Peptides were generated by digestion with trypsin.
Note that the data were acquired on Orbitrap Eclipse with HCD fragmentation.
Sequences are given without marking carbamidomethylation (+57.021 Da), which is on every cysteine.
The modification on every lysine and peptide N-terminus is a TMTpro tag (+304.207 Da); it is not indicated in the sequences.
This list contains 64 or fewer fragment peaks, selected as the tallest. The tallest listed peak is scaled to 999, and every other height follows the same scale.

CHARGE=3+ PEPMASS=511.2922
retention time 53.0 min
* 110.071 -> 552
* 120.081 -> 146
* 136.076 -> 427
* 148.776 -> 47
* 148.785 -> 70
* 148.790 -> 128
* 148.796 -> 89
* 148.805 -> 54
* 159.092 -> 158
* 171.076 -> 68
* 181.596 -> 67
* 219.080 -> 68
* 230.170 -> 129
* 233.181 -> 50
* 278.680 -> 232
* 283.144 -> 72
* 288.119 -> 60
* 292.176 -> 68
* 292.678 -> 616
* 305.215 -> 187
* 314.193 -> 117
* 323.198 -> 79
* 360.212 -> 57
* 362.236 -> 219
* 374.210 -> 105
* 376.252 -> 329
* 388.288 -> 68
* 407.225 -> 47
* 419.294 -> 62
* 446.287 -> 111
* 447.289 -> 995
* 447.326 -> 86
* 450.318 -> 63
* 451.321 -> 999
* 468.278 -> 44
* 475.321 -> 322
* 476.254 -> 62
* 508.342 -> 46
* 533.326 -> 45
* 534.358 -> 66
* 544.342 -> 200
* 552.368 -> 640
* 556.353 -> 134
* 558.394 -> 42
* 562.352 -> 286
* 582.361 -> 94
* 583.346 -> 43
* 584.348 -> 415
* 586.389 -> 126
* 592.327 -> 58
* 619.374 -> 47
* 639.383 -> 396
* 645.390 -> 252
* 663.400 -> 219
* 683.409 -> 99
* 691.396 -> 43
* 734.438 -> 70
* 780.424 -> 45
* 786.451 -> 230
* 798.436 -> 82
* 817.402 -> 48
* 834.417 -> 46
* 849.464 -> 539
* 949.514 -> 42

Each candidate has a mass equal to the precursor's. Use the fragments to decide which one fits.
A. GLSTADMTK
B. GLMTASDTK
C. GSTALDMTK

A

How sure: 0.99
Peak assignments: 451.321 -> y(1); 552.368 -> y(2); 849.464 -> b(6); 475.321 -> b(2); 562.352 -> b(3); 645.390 -> b(4)-H2O; 362.236 -> b(1); 663.400 -> b(4); 544.342 -> b(3)-H2O; 305.215 -> whole tag; 683.409 -> y(3); 447.326 -> a(2); 798.436 -> y(4); 734.438 -> b(5); 534.358 -> a(3); 288.119 -> internal TAD; 780.424 -> y(4)-H2O
Another precursor seems to contribute: AAHYFGMK, 3+, precursor 511.62. Ions: 447.289 -> b(2); 582.361 -> y(2); 584.348 -> b(3); 639.383 -> y(3); 786.451 -> y(4); 949.514 -> y(5)